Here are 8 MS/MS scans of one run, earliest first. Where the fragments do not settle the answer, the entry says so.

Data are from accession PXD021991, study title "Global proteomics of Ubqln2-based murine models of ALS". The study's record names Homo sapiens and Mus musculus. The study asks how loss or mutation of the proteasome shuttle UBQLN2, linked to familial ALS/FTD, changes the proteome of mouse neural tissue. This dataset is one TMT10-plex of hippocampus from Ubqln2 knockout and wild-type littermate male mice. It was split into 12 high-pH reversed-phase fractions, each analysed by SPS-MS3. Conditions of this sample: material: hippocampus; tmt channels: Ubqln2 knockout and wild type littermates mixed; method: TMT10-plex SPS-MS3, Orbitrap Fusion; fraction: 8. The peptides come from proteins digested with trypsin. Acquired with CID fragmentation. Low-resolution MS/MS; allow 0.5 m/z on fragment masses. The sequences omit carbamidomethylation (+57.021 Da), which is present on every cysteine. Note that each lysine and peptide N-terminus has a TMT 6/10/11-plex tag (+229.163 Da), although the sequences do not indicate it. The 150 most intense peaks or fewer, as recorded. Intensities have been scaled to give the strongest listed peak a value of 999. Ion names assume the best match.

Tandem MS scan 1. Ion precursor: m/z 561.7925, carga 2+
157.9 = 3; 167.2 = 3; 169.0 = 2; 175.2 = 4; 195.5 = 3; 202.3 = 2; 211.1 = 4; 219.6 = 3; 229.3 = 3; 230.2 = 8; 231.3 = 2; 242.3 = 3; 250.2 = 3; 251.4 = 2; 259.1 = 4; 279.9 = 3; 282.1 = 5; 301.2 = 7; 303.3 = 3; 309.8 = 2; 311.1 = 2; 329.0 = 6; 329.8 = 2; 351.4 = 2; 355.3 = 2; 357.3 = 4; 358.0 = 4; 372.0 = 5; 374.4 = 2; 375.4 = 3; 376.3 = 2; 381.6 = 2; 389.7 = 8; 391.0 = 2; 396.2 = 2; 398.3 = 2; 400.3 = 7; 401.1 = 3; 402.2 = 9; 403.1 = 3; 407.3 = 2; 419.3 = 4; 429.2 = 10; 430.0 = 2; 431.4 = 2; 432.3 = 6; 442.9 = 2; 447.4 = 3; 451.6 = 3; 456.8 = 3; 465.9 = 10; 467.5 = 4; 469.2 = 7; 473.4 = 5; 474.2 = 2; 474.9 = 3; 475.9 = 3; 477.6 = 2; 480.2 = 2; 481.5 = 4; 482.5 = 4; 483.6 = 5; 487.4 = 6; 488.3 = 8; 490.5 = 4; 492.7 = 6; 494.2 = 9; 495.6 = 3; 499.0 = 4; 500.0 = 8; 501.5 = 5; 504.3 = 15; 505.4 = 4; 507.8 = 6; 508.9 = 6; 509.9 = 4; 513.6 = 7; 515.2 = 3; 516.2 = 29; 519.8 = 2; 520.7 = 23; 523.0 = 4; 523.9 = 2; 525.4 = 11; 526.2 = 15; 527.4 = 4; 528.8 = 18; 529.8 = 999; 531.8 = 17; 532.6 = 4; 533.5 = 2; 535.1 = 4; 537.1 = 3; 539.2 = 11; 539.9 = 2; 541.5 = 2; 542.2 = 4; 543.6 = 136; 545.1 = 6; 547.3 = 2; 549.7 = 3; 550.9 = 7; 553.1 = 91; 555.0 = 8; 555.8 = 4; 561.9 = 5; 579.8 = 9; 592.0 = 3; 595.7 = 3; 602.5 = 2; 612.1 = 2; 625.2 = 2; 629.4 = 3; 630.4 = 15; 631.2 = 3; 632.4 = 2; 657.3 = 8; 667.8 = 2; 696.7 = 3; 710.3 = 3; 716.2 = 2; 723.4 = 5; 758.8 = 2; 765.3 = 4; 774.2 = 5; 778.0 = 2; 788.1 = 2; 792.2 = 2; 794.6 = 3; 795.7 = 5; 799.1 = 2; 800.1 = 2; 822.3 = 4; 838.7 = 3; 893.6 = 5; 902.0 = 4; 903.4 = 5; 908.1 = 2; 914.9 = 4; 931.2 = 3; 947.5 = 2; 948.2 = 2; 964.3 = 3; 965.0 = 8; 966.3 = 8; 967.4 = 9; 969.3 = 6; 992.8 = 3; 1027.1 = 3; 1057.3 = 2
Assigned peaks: none made
Interpretation: not identified
Observed mass: 1121.570 Da

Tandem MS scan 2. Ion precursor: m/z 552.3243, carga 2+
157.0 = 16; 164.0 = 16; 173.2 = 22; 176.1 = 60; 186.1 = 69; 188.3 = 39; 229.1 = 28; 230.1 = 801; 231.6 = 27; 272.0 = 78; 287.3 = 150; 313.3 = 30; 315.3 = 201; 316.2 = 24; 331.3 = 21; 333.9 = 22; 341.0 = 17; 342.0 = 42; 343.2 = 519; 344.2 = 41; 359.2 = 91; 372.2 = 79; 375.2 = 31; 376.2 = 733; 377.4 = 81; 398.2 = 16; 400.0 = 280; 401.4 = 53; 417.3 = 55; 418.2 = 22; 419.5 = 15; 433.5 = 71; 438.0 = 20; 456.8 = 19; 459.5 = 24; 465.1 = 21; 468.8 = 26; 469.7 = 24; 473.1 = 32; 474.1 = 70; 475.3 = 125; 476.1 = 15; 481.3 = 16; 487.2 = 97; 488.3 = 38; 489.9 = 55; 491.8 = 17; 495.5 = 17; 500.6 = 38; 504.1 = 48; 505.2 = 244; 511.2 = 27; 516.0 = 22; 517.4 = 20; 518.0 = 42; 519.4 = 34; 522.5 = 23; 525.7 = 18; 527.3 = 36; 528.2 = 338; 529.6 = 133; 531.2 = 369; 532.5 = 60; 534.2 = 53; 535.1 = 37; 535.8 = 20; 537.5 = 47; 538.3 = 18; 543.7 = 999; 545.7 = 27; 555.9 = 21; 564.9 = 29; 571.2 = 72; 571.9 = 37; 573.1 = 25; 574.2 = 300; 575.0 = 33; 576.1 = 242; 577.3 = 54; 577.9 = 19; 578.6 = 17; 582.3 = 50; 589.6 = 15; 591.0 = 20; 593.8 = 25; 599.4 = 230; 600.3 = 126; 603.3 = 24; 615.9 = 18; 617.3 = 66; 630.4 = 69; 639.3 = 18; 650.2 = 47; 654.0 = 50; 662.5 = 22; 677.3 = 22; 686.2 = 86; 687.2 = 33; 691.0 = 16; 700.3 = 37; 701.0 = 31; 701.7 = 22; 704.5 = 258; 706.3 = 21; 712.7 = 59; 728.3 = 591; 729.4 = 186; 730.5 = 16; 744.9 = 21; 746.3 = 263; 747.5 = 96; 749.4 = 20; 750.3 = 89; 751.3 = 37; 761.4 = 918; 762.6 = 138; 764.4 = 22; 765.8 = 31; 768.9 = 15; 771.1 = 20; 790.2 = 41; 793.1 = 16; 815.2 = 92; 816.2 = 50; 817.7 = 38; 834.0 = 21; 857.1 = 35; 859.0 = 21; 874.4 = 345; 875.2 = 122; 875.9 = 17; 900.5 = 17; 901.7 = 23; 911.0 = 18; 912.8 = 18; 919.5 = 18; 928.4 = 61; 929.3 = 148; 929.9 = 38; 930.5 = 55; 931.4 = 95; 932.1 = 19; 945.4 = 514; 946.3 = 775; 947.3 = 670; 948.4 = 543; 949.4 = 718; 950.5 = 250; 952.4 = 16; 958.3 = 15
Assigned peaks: 376.2: y3 +SNR; 617.3: y5 +LQ; 704.5: y6 +S; 287.3: b1 +G; 487.2: b3 +LS; 728.3: b5 +LQ; 929.3: b7 +SN; 359.2: y3-NH3; 599.4: y5-H2O; 372.2: a2; 543.7: prec-H2O(2+); 377.4: y3 isotope; 488.3: b3 isotope; 729.4: b5 isotope
Interpretation: GLSLQSNR, medium, 80% / none of these, very low, 20%
Observed mass: 1102.634 Da

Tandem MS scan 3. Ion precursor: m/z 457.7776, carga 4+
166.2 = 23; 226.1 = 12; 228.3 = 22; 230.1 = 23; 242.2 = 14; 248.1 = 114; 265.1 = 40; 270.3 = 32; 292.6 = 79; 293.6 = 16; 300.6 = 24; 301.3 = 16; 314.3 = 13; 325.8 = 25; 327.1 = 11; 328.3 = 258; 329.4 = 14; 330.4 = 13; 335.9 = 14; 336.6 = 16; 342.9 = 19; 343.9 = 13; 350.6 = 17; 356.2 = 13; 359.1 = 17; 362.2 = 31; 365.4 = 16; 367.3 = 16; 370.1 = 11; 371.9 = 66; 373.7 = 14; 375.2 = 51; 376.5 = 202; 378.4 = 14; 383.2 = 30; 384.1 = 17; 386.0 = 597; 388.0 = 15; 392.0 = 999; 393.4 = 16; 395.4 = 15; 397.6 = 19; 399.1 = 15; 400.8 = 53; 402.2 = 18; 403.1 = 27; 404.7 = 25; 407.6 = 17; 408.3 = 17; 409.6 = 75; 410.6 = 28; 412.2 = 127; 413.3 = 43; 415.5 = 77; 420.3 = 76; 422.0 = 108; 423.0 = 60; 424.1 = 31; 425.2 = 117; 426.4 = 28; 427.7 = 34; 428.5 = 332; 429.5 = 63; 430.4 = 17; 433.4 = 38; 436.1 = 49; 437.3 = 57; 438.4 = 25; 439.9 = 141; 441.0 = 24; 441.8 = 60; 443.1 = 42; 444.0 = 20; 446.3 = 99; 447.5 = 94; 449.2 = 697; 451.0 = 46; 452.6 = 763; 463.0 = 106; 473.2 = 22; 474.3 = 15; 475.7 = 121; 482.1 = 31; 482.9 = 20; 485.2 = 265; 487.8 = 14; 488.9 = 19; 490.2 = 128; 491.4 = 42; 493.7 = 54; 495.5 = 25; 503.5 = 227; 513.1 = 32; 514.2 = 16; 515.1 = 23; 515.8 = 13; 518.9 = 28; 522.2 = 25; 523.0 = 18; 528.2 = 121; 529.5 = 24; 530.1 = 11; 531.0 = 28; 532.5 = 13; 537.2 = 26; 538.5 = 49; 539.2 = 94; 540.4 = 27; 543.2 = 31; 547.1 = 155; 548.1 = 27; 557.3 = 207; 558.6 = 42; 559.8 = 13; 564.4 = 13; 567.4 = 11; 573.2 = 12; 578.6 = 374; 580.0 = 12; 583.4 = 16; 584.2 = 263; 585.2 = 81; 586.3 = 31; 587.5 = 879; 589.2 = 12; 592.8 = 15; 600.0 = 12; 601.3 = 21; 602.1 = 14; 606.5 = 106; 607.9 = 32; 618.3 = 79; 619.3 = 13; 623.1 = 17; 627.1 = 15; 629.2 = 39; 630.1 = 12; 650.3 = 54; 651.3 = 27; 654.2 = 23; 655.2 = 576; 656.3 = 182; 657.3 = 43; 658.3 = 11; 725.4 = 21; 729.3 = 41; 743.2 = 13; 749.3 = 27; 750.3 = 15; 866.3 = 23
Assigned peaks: none made
Interpretation: no reliable match
Observed mass: 1827.081 Da

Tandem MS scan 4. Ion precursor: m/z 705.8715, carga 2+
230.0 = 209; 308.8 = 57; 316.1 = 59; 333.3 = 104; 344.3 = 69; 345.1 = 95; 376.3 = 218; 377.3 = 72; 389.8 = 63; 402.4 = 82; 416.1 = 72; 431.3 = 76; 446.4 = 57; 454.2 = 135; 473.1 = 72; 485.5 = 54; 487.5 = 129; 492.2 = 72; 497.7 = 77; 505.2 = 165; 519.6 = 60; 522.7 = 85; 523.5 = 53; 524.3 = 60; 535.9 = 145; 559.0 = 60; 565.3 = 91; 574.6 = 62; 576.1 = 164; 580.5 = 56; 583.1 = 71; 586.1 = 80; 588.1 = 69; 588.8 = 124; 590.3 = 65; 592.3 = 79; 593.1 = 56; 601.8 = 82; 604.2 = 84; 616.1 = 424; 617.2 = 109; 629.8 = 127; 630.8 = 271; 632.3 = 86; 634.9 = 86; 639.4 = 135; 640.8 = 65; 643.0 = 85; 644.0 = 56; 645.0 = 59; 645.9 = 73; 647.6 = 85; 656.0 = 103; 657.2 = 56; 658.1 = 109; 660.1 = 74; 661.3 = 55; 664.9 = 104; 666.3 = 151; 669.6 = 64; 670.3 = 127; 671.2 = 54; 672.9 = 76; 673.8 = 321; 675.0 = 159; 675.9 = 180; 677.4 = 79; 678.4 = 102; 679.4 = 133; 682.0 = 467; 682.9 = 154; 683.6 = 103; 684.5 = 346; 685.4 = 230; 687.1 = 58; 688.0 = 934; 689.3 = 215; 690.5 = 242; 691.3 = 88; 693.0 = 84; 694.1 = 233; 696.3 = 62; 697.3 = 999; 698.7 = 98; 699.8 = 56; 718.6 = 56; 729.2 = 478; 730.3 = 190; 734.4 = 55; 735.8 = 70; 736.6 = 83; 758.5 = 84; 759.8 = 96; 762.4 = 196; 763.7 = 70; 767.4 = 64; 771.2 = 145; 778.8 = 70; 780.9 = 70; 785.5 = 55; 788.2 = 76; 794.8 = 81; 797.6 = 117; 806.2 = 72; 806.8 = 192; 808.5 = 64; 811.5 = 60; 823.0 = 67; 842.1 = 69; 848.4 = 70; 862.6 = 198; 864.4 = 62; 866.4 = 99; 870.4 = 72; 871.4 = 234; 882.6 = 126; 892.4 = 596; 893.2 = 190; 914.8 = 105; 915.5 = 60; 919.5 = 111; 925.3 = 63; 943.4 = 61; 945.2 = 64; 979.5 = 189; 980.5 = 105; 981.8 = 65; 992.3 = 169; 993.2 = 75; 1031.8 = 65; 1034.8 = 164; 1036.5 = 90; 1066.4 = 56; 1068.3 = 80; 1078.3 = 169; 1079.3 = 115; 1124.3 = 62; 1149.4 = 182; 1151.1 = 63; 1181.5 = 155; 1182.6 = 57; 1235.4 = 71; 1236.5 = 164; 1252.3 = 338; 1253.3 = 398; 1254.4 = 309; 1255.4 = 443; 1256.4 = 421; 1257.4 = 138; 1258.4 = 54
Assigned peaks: 682.0: y5; 866.4: y7 +AI; 1124.3: y10 +GSN; 616.1: b5; 729.2: b6 +I; 892.4: b7 +Y; 1078.3: b8 +W; 1149.4: b9 +A; 1236.5: b10 +S; 848.4: y7-H2O; 617.2: b5 isotope; 682.9: y5 isotope; 730.3: b6 isotope; 893.2: b7 isotope; 1079.3: b8 isotope
Interpretation: GGSNAIYWASR, fairly high, 85% / none of these, very low, 15%
Mods: only the fixed ones; Intensity explained: 17%; Organism: Mus musculus; Observed mass: 1409.728 Da

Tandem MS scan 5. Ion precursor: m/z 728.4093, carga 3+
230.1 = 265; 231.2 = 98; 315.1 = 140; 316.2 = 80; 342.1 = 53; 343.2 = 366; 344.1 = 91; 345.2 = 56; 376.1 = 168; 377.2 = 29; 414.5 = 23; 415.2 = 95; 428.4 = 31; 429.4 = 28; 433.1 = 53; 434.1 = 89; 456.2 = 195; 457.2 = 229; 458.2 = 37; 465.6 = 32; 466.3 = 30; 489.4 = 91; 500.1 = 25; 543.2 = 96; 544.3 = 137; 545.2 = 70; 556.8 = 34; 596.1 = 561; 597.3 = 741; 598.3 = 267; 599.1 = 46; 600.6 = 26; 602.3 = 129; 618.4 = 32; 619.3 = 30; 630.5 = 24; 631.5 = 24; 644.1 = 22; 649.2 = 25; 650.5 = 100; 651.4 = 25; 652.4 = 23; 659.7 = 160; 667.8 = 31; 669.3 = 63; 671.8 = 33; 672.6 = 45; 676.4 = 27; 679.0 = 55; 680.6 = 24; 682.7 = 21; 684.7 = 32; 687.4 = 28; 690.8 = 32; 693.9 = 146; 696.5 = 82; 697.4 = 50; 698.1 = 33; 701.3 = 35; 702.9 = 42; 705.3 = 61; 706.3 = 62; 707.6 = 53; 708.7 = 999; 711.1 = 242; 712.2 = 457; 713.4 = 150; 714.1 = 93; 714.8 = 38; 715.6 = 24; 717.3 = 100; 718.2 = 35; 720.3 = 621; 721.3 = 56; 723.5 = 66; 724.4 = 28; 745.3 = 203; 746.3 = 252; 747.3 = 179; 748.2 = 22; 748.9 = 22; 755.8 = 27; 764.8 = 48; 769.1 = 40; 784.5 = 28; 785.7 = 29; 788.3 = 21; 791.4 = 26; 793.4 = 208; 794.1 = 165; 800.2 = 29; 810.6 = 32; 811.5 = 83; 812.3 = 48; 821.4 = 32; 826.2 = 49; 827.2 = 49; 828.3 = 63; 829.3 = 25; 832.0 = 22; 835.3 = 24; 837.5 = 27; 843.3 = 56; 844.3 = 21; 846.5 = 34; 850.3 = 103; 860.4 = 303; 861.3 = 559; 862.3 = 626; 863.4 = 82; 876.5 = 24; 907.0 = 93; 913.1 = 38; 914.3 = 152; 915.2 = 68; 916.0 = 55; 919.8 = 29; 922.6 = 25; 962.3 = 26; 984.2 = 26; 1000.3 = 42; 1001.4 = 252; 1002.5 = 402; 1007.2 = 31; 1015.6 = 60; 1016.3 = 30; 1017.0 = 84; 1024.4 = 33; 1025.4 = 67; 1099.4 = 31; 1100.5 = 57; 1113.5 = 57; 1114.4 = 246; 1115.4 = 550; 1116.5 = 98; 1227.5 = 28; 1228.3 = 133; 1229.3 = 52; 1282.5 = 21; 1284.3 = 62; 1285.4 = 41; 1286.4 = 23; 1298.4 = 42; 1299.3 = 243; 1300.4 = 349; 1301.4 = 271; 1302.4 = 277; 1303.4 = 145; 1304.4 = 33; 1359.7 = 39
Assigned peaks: none made
Interpretation: unidentified
Observed mass: 2182.206 Da

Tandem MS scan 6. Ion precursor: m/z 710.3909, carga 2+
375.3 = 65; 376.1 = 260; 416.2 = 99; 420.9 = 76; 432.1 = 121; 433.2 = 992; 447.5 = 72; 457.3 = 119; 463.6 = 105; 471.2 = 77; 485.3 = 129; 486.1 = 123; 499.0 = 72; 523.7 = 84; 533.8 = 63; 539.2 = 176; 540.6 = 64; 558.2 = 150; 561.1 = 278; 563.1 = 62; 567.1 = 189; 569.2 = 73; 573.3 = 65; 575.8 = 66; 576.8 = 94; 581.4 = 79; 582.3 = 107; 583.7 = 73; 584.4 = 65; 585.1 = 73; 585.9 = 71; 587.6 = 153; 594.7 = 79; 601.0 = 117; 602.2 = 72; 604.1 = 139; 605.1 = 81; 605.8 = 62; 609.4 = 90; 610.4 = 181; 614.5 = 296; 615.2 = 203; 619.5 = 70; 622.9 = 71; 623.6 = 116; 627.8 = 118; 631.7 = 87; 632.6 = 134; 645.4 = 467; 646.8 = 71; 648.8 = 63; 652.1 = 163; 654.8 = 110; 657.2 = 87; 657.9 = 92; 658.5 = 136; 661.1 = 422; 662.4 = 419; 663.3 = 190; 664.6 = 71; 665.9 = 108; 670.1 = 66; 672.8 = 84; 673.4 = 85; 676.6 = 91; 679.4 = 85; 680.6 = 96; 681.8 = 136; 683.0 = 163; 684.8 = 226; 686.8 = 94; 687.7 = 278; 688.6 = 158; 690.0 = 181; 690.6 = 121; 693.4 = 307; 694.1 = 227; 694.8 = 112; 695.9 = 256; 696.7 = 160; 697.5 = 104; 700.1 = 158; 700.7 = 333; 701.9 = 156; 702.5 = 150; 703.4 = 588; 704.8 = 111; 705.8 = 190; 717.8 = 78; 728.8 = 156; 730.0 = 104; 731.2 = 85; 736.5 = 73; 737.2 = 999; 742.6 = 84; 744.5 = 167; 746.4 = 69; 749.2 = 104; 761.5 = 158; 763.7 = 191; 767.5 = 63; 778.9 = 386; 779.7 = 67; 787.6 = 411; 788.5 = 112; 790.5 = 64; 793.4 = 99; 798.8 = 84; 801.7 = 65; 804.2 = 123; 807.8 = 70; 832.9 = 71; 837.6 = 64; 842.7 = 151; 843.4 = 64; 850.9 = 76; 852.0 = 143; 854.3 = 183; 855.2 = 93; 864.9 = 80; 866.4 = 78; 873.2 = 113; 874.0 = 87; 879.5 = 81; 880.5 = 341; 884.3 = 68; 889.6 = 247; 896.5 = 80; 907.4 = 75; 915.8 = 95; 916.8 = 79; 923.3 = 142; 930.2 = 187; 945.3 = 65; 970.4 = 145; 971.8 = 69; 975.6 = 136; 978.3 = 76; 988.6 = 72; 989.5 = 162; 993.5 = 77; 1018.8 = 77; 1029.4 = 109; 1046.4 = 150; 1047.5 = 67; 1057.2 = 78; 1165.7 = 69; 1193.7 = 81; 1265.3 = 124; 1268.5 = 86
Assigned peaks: none made
Interpretation: unknown
Observed mass: 1418.767 Da

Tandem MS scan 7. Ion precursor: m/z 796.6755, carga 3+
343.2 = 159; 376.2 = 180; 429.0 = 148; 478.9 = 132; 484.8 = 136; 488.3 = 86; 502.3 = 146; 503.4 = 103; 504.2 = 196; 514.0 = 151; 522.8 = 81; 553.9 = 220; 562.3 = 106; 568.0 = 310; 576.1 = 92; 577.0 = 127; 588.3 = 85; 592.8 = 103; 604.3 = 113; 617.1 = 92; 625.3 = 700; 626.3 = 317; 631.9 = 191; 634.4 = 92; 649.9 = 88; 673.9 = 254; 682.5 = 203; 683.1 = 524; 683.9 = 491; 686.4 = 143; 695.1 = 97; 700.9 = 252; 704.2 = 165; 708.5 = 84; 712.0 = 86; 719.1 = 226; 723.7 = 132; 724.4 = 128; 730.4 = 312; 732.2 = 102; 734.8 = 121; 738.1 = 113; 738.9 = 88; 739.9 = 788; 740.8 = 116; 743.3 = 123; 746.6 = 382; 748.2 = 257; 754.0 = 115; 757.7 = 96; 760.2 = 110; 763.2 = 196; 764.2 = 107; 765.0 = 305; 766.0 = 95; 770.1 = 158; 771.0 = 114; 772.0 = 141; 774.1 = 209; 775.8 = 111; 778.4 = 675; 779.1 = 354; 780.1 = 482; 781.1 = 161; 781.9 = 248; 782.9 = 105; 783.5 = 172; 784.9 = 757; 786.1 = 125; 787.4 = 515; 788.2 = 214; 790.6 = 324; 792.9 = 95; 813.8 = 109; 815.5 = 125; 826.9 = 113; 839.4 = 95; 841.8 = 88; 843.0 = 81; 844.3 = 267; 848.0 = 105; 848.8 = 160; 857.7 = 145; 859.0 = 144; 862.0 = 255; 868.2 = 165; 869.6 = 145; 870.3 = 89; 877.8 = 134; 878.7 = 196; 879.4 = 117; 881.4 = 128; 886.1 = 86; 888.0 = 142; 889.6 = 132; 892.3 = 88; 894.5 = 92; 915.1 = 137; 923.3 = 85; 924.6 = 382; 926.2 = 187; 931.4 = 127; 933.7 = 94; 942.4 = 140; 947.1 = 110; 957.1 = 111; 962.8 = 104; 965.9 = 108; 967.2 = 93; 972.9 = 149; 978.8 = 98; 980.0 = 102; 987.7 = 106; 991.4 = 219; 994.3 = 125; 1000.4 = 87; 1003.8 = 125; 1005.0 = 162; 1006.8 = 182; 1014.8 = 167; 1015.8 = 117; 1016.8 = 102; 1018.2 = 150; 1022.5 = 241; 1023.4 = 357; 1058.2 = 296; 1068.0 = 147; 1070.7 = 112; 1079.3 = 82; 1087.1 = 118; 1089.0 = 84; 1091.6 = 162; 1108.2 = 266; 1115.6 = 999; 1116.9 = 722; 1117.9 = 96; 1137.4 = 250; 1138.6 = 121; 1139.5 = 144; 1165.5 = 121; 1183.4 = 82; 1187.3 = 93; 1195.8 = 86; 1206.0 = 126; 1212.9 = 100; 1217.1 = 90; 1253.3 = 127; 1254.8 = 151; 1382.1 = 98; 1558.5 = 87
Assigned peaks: none made
Interpretation: unknown
Observed mass: 2387.005 Da

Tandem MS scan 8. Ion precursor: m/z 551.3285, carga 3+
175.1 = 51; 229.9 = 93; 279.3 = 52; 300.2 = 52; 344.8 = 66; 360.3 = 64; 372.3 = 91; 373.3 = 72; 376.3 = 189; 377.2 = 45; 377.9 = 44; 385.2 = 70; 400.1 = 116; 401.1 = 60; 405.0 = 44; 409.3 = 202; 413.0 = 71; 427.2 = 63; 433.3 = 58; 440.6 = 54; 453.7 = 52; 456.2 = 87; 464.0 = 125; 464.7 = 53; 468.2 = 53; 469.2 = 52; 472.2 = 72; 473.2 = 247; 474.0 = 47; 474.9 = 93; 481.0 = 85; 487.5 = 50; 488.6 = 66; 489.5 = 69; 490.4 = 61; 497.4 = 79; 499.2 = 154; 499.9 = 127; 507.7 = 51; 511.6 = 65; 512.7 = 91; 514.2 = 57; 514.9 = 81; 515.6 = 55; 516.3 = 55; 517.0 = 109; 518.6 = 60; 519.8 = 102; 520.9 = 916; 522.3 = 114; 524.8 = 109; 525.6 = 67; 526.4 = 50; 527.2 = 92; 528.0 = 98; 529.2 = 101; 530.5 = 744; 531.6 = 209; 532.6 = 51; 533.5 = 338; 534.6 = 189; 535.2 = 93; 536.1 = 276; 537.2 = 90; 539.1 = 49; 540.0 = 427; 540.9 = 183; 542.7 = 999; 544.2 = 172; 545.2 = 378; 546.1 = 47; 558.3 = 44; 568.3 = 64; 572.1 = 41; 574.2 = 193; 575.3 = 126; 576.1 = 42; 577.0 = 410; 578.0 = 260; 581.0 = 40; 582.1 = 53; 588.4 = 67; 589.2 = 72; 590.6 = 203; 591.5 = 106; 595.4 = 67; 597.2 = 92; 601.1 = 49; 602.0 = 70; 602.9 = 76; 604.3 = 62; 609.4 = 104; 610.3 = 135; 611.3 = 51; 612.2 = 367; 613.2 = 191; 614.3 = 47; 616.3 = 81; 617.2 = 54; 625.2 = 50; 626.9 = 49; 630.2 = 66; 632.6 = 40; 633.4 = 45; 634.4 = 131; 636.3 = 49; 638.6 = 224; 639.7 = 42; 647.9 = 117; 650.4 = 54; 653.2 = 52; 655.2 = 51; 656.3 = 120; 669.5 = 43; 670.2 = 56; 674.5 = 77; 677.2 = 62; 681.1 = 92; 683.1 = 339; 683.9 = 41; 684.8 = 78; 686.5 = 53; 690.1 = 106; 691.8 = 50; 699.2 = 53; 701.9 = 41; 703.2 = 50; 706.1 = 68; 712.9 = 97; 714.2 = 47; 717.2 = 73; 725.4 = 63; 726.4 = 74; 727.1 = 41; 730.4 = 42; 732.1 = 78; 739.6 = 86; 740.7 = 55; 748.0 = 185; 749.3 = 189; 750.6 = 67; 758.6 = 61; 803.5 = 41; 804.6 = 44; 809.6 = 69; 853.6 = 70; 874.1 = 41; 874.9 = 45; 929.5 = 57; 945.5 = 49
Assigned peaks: 385.2: y3 +PIR; 499.2: y4 +N; 612.2: y5 +I; 725.4: y6 +I; 540.0: y9(2+) +PQQ; 574.2: b4; 400.1: b6(2+) +PQ; 520.9: b8(2+) +QI; 577.0: b9(2+) +I; 634.4: b10(2+) +N; 683.1: b11(2+) +P; 739.6: b12(2+) +I; 545.2: prec-H2O(3+); 613.2: y5 isotope
Interpretation: SVSAPQQIINPIR, fairly high, 90%
Mods: only the fixed ones; Intensity explained: 23%; Observed mass: 1650.964 Da